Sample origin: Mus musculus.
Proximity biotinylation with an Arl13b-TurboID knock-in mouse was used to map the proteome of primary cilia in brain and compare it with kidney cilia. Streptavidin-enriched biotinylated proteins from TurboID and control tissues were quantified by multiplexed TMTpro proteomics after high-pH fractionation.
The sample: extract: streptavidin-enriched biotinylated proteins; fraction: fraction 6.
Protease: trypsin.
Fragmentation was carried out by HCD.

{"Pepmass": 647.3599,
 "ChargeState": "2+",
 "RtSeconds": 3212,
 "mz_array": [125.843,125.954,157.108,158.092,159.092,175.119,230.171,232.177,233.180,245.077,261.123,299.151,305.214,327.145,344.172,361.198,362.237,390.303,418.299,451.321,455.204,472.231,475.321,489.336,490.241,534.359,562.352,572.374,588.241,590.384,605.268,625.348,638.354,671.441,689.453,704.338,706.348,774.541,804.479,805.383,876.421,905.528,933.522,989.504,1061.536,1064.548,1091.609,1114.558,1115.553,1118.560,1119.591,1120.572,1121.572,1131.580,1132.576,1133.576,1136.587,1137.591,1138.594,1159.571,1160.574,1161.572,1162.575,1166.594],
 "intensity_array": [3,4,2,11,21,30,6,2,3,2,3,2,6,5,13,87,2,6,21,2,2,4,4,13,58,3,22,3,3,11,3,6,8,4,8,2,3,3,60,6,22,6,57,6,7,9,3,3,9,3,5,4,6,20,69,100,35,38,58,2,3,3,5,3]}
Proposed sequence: [+304.2071]-LATVDEWR
Conf.: 0.99
Modified residues: a TMTpro tag on the N-terminus
Precursor error: +0.2 ppm
Bonds covered: 7 of 7
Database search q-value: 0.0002
Measured neutral mass: 1292.705 Da
What each peak is: 175.119 = y1, 361.198 = y2, 490.241 = y3, 605.268 = y4, 704.338 = y5, 805.383 = y6, 876.421 = y7, 418.299 = b1, 489.336 = b2, 590.384 = b3, 689.453 = b4, 804.479 = b5, 933.522 = b6, 1119.591 = b7, 157.108 = y1-H2O, 158.092 = y1-NH3, 344.172 = y2-NH3, 472.231 = y3-H2O, 588.241 = y4-NH3, 572.374 = b3-H2O, 671.441 = b4-H2O, 390.303 = a1, 905.528 = a6, 1091.609 = a7, 638.354 = precursor-H2O++, 245.077 = int DE, 159.092 = imm. W, 305.214 = cleaved tag